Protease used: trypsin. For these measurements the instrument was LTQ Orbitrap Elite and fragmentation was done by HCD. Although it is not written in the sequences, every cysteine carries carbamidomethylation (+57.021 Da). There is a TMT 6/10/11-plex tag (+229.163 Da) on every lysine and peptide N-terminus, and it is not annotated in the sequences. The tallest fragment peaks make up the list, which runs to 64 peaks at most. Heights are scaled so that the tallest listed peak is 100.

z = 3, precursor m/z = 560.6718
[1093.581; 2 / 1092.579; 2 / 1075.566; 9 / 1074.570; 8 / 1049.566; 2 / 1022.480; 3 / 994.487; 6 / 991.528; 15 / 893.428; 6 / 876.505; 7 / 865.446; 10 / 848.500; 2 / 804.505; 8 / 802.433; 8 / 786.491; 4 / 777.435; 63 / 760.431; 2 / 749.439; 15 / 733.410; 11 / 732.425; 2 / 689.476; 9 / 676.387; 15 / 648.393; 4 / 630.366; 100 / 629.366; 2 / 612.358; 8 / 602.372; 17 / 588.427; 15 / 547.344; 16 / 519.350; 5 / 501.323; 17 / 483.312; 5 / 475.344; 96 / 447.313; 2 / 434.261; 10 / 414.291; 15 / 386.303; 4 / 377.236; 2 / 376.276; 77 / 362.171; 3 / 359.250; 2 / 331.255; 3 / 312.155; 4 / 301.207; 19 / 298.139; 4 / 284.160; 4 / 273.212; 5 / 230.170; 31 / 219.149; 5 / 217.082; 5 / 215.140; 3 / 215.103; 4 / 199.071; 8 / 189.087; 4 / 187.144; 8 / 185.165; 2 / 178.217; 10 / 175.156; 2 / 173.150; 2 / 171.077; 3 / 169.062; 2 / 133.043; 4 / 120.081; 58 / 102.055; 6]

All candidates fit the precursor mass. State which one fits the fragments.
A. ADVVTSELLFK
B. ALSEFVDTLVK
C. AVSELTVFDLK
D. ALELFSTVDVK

Result: B, ALSEFVDTLVK. Ion types: b and y; matched: 2 for A, 13 for B, 2 for C and 4 for D.

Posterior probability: 99%
Assigned peaks:
102.055  E immonium
120.081  F immonium
187.144  int TL-CO
189.087  int SE-CO
199.071  int SE-H2O
215.103  int VD
215.140  int TL
217.082  int SE
230.170  intact tag
273.212  a1
301.207  b1
359.250  y1-NH3
362.171  int FVD
376.276  y1
414.291  b2
475.344  y2
483.312  b3-H2O
501.323  b3
588.427  y3
602.372  a4
612.358  b4-H2O
630.366  b4
689.476  y4
749.439  a5
777.435  b5
786.491  y5-H2O
804.505  y5
876.505  b6
991.528  b7
1074.570  b8-H2O
1075.566  b8-H2O 13C
1092.579  b8
1093.581  b8 13C